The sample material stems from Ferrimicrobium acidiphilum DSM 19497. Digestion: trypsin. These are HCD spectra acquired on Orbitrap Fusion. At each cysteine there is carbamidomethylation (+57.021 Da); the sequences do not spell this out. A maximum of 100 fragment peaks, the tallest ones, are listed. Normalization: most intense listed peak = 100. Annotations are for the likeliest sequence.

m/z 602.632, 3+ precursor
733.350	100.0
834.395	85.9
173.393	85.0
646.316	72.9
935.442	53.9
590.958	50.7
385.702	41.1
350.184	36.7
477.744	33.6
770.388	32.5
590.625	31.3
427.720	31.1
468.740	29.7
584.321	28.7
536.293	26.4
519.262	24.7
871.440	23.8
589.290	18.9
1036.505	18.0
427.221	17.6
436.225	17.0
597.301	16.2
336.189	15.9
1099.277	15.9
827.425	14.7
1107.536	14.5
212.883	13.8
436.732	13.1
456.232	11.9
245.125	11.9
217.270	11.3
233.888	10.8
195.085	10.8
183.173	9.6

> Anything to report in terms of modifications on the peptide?
Nope.

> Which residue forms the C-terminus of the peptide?
Arginine, written R.

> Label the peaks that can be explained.
733.350 (y7), 834.395 (y8), 646.316 (y6), 935.442 (y9), 385.702 (b6^2), 350.184 (b5^2), 477.744 (b8-18^2), 770.388 (b6), 536.293 (b4), 519.262 (b4-17), 871.440 (b7), 589.290 (y5), 1036.505 (y10), 427.221 (b7-18^2), 436.225 (b7^2), 1107.536 (y11)

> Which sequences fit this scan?
RLHEYATTTSGEEVGR
Estimated confidence: 0.99
Not ruled out: none in contention

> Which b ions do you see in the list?
b4, b5, b6 and b7.

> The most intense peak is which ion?
Peak at m/z 733.350, assigned y7: the last 7 residues (SGEEVGR), charge 1+.